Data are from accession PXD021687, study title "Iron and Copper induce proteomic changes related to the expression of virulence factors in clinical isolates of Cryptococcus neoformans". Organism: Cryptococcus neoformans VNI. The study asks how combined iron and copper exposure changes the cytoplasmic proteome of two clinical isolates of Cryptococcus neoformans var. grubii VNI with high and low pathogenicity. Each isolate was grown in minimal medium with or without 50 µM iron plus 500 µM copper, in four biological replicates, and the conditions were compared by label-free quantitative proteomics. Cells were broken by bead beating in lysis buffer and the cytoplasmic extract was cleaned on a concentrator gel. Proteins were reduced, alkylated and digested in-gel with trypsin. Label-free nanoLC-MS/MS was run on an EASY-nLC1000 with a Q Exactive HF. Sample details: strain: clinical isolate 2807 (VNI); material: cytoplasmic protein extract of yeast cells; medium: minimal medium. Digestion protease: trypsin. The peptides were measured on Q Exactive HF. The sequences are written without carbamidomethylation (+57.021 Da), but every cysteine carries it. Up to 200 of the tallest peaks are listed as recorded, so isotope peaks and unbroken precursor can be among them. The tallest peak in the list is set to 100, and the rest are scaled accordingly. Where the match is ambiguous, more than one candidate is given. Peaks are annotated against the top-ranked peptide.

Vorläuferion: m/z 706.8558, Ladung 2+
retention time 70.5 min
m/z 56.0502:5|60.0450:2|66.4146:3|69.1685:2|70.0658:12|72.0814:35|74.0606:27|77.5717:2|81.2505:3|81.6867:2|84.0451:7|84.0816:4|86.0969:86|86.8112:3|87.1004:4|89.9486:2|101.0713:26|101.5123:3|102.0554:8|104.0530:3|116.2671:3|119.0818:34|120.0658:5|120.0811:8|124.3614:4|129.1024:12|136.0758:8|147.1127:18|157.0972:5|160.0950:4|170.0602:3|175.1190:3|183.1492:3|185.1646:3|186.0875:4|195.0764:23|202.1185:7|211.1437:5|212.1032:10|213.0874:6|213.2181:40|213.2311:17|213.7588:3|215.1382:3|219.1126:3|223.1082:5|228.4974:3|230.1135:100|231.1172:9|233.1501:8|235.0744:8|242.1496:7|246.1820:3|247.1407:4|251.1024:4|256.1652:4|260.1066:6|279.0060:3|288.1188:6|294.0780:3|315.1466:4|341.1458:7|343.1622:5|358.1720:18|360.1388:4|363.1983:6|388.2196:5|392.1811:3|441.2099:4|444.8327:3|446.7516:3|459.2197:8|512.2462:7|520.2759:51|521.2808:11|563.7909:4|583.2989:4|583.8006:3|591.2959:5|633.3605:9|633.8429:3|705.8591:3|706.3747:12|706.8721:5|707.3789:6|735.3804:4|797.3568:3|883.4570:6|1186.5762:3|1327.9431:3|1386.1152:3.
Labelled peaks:
  147.11 y1 +K
  520.28 y4 +PFE
  633.36 y5 +L
  883.46 y7 +SY
  230.11 b2 +TQ
  358.17 b3 +Q
  459.22 b4 +T
  129.10 y1-H2O
  583.30 y10-H2O++
  212.10 b2-H2O
  213.09 b2-NH3
  341.15 b3-NH3
  441.21 b4-H2O
  512.25 b5-H2O
  74.06 a1
  202.12 a2
  183.15 LP-CO internal
  211.14 LP internal
  223.11 SY-CO internal
  251.10 SY internal
  60.05 imm S
  70.07 imm P
  84.05 imm E-H2O
  84.08 imm K-NH3
  86.10 imm L/I
  101.07 imm Q
  102.06 imm E
  120.08 imm F
  136.08 imm Y
  87.10 imm L/I iso1
  231.12 b2 iso1
  521.28 y4 iso1
  583.80 y10-H2O++ iso1
Interpretation: TQQTASYLPFEK
Reliability: near certain, 99%
Mods: none
Chemical formula: C64H97N15O21
Monoisotopic mass: 1411.6983 Da
Precursor error: -0.9 ppm
Bond coverage: 7 of 11
Taxon: Cryptococcus neoformans